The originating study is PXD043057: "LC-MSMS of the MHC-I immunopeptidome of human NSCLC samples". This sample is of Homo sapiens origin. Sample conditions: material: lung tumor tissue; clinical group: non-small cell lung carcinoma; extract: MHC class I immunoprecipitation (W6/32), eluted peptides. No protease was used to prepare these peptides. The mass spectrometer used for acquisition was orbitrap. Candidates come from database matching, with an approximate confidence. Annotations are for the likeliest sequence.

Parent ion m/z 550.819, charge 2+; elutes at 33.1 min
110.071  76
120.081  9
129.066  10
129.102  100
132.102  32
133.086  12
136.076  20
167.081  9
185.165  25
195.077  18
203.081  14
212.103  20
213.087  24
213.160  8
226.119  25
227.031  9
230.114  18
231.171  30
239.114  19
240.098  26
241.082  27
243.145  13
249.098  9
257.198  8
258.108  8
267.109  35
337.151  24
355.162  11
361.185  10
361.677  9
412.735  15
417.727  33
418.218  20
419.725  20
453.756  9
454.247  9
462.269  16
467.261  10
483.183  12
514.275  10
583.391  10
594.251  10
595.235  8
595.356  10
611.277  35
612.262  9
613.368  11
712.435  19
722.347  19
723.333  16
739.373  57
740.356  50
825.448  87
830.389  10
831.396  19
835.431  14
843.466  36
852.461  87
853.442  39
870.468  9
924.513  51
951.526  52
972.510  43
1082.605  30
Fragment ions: 132.10 [y1]; 231.17 [y2]; 258.11 [b2]; 870.47 [b7]; 213.16 [y2-H2O]; 240.10 [b2-H2O]; 241.08 [b2-NH3]; 483.18 [b4-H2O]; 611.28 [b5-H2O]; 612.26 [b5-NH3]; 739.37 [b6-H2O]; 740.36 [b6-NH3]; 852.46 [b7-H2O]; 853.44 [b7-NH3]; 951.53 [b8-H2O]; 230.11 [a2]
Ranked matches: {"QEENKKIVL": "strong, 90%"}
Molecular formula: C48H85N13O16; Theoretical neutral mass: 1099.6237 Da; Intensity explained: 32%; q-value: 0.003; Protein match: Threonylcarbamoyladenosine tRNA methylthiotransferase (CDKAL1, Q5VV42); Position in protein: 127-135; Order taken from the database: Q1-E2, E3-I7